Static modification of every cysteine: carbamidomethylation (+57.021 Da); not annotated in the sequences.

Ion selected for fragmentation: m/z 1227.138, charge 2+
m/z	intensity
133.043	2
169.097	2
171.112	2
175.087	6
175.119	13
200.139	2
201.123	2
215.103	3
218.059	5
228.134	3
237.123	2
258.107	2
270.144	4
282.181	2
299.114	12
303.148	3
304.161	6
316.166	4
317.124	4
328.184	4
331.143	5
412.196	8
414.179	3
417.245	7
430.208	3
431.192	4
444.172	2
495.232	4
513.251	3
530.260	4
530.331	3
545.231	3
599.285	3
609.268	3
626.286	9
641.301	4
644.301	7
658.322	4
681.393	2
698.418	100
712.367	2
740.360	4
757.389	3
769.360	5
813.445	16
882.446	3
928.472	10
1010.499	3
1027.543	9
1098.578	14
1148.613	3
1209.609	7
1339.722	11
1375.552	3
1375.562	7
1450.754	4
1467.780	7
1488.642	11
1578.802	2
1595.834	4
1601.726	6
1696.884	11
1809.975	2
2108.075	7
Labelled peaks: y1 +R = 175.119, y2 +E = 304.161, y3 +L = 417.245, y4 +L = 530.331, y6 +PA = 698.418, y7 +D = 813.445, y8 +D = 928.472, y9 +V = 1027.543, y10 +A = 1098.578, y12 +LQ = 1339.722, y13 +Q = 1467.780, y14 +Q = 1595.834, y15 +T = 1696.884, y16 +I = 1809.975, b2 +VD = 215.103, b3 +I = 328.184, b4 +W(+15.99) = 530.260, b5 +N = 644.301, b6 +I = 757.389, y6-NH3 = 681.393, y13-NH3 = 1450.754, y14-NH3 = 1578.802, y18-H2O = 2108.075, b6-NH3 = 740.360, int(PA) = 169.097, int(AV) = 171.112, int(NI-CO) = 200.139, int(NI) = 228.134, int(PAL) = 282.181, int(IW(+15.99)) = 316.166, int(W(+15.99)N) = 317.124, int(IW(+15.99)N) = 430.208, int(DIW(+15.99)) = 431.192, int(DIW(+15.99)N) = 545.231
Candidate: VDIW(+15.99)NITQQLQAVDDPALLER
How sure: probable
Runners-up: none
Molecular formula: C108H173N29O36
Monoisotopic mass: 2452.2598 Da
Explained intensity: 68%
Backbone bonds with an ion: 17 of 20
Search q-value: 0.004
From protein: Glutamate-rich WD repeat-containing protein 1 (LOC118272606, A0A2H1WZA0)
Protein positions: 176-196
Residues whose order the peaks leave open: V1-D2, L10-Q11, P16-A17

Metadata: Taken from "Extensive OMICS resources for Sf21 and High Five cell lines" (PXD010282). The study covers Spodoptera frugiperda and Trichoplusia ni. Proteins were subjected to digestion with trypsin. Where isotope peaks gave a fragment's charge, it was converted to its singly charged m/z.